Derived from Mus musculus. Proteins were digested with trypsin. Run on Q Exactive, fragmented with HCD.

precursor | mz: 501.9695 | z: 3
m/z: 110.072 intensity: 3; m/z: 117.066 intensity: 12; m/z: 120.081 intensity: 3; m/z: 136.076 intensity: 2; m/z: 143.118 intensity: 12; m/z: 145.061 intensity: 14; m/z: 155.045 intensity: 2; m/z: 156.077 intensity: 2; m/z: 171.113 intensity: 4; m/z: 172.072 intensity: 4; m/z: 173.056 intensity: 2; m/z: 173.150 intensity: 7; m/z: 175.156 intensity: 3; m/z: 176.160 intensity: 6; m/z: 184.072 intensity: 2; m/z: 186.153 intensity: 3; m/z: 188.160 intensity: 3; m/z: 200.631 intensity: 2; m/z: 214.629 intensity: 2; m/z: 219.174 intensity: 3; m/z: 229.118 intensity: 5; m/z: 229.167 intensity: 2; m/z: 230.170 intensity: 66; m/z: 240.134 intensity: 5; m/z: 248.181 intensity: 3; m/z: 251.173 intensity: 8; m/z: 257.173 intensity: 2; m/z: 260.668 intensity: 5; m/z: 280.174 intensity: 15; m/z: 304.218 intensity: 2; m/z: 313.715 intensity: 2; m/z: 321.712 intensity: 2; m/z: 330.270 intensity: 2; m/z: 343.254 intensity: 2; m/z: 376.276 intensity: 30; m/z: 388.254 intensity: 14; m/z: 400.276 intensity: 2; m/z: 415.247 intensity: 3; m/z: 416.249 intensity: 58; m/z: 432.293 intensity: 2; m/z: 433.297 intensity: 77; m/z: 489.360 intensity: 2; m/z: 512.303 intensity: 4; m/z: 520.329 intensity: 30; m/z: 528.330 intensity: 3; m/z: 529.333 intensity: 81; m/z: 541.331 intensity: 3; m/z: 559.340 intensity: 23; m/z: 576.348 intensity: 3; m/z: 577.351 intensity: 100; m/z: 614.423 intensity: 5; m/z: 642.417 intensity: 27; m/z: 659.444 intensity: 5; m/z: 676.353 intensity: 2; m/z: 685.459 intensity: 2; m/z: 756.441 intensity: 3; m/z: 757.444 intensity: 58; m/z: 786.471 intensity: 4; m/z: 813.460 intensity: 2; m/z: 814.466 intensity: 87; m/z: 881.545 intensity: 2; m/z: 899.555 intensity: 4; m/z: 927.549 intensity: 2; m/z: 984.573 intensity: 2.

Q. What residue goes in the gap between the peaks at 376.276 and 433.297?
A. Observed 57.021, residue mass 57.021, matched to glycine (G).

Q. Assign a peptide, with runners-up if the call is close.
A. [+229.1629]-WLLDGIGSGK[+229.1629]
Assignment confidence: almost certain

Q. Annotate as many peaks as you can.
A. 376.276: y1+ +K[+229.1629], 433.297: y2+ +G, 520.329: y3+ +S, 260.668: y3++, 577.351: y4+ +G, 416.249: b1+ +[+229.1629]-W, 529.333: b2+ +L, 642.417: b3+ +L, 757.444: b4+ +D, 814.466: b5+ +G, 927.549: b6+ +I, 984.573: b7+ +G, 559.340: y4-H2O+, 280.174: y4-H2O++, 388.254: a1+, 614.423: a3+, 786.471: a5+, 899.555: a6+, 117.066: GS-CO internal, 143.118: GI-CO internal, 145.061: GS internal, 171.113: GI internal, 173.056: DG internal, 229.118: LD internal, 230.170: whole tag

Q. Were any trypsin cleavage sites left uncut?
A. There are none.

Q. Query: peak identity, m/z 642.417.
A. m/z 642.417, ion b3+, the first 3 residues (WLL), charge 1+.

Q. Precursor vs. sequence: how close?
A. Calculated m/z: 501.9694; error: +0.3 ppm.